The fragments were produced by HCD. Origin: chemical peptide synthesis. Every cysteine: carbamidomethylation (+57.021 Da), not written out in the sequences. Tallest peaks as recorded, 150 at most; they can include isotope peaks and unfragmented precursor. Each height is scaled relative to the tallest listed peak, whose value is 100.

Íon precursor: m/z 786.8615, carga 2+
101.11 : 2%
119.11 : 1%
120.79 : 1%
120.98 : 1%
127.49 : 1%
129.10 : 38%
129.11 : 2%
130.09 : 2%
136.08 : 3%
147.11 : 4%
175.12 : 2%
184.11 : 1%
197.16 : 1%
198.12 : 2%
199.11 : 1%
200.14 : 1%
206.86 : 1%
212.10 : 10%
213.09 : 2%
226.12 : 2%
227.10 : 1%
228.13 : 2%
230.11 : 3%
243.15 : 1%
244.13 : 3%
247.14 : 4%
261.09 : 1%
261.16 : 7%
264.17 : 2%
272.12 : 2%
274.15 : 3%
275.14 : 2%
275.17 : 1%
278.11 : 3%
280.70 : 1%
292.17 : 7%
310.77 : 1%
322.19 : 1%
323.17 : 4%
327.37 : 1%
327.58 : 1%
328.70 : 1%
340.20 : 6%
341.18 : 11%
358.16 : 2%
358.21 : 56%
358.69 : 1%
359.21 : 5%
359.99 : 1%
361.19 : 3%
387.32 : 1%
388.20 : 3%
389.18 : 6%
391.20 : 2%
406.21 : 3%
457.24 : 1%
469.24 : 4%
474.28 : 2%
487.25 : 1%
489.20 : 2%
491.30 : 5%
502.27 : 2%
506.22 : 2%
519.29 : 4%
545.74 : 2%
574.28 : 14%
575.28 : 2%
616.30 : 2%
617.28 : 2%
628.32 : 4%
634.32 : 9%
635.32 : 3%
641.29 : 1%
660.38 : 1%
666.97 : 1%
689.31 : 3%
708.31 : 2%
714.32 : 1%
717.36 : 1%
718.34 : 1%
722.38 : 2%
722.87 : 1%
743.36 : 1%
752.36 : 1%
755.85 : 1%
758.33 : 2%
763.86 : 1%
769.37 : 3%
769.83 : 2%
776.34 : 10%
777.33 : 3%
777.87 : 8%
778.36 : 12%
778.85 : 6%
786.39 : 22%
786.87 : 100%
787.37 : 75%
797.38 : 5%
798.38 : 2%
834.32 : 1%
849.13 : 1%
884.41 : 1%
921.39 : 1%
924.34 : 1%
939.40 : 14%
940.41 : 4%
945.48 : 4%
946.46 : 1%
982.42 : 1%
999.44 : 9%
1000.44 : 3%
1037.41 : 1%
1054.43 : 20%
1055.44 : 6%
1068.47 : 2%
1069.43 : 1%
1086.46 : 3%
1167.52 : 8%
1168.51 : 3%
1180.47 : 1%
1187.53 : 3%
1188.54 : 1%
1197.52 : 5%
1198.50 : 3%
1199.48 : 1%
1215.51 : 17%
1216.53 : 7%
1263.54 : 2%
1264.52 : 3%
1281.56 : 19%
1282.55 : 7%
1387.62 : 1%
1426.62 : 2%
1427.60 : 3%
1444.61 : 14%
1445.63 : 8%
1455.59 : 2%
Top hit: KYNLDYSDSEPNK
Estimated confidence: 99%
Elemental formula: C68H101N17O26; Precursor error: -1.2 ppm; Backbone bonds with an ion: 12 of 12; Measured neutral mass: 1571.708 Da; Stretches of unproven order: none
Annotation: y3 358.21, y1-H2O 129.10, y9 1054.43, y11 1281.56, b10 1215.51, y12 1444.61, y8 939.40, y5 574.28, precursor-NH3++ 778.36, y3-NH3 341.18, PN internal 212.10, y7 776.34, b5 634.32, b8 999.44, y12 13C 1445.63, y10 1167.52, y11 13C 1282.55, y2 261.16, b2 292.17, y3-H2O 340.20, b3-NH3 389.18, y3 13C 359.21, a4 491.30, b6 797.38, b4 519.29, y1 147.11, y8 13C 940.41, y4-H2O 469.24, Y immonium 136.08, b8 13C 1000.44, y12-NH3 1427.60, b2-H2O 274.15, b9 1086.46, y11-NH3 1264.52, b3 406.21, b3-H2O 388.20, y6 689.31, YN internal 278.11, b10-NH3 1198.50, b5 13C 635.32, y2-NH3 244.13, b5-NH3 617.28, b5-H2O 616.30, b12 1426.62, YNLD internal 506.22, b4-NH3 502.27, NL internal 228.13, y1-NH3 130.09, a1 101.11, b2-NH3 275.14, y5 13C 575.28, b9-H2O 1068.47, b6 13C 798.38, YNL internal 391.20, y11-H2O 1263.54, a2 264.17, y7-H2O 758.33, b9-NH3 1069.43, PN-CO internal 184.11, y2-H2O 243.15, b7 884.41, b8-NH3 982.42, y4 487.25, y9-NH3 1037.41, y11++ 641.29, NL-CO internal 200.14, y8-H2O 921.39